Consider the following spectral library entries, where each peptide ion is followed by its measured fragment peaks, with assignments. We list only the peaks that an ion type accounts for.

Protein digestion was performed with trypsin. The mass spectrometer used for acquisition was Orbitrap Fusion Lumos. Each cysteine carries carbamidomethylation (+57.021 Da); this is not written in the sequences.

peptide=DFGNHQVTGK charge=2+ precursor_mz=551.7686
  110.071 (12) = immonium H
  120.081 (19) = immonium F
  129.102 (50) = y1-H2O
  130.086 (21) = y1-NH3
  147.113 (36) = y1
  186.124 (12) = y2-H2O
  187.108 (6) = y2-NH3
  204.134 (46) = y2
  235.107 (100) = a2
  263.102 (21) = b2
  305.181 (43) = y3
  309.129 (6) = GNH internal
  320.122 (8) = b3
  404.250 (14) = y4
  437.188 (15) = GNHQ internal
  515.284 (8) = y5-NH3
  532.307 (20) = y5
  571.225 (18) = b5
  669.367 (36) = y6
  671.290 (5) = a6
  682.256 (7) = b6-NH3
  699.283 (34) = b6
  770.353 (7) = a7
  781.328 (8) = b7-NH3
  783.409 (9) = y7
  798.356 (18) = b7
  823.404 (10) = y8-NH3
  840.430 (80) = y8
  882.380 (7) = b8-NH3
  970.475 (9) = y9-NH3
  987.500 (46) = y9
Est. probability: 0.99

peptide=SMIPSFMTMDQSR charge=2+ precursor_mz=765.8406
  120.081 (4) = immonium F
  157.097 (7) = PS-CO internal
  167.081 (4) = PS-H2O internal
  175.119 (3) = y1
  185.092 (9) = PS internal
  191.085 (27) = a2
  219.079 (30) = b2
  235.107 (3) = SF internal
  262.150 (2) = y2
  314.149 (9) = b3-H2O
  332.160 (10) = b3
  373.183 (1) = y3-NH3
  390.209 (16) = y3
  463.202 (1) = PSFM internal
  505.235 (6) = y4
  564.249 (1) = PSFMT internal
  636.273 (7) = y5
  737.320 (24) = y6
  850.355 (1) = y7-H2O
  868.363 (24) = y7
  997.422 (1) = y8-H2O
  1015.432 (23) = y8
  1084.446 (3) = y9-H2O
  1102.464 (30) = y9
  1181.505 (5) = y10-H2O
  1182.494 (4) = y10-NH3
  1199.516 (100) = y10
  1312.603 (4) = y11
Est. probability: 0.99

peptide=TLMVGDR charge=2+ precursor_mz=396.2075
  104.053 (4) = immonium M
  112.087 (2) = immonium R-NH3
  158.091 (5) = y1-NH3
  175.119 (25) = y1
  187.144 (100) = a2
  203.121 (9) = MV-CO internal
  215.139 (19) = b2
  217.136 (3) = LM-CO internal
  231.116 (3) = MV internal
  245.131 (1) = LM internal
  272.124 (1) = VGD internal
  273.118 (2) = y2-NH3
  290.145 (1) = y2
  330.140 (10) = y3-NH3
  347.166 (14) = y3
  429.209 (4) = y4-NH3
  446.234 (31) = y4
  559.261 (1) = y5-H2O
  560.248 (4) = y5-NH3
  577.275 (79) = y5
  690.360 (4) = y6
Est. probability: 0.99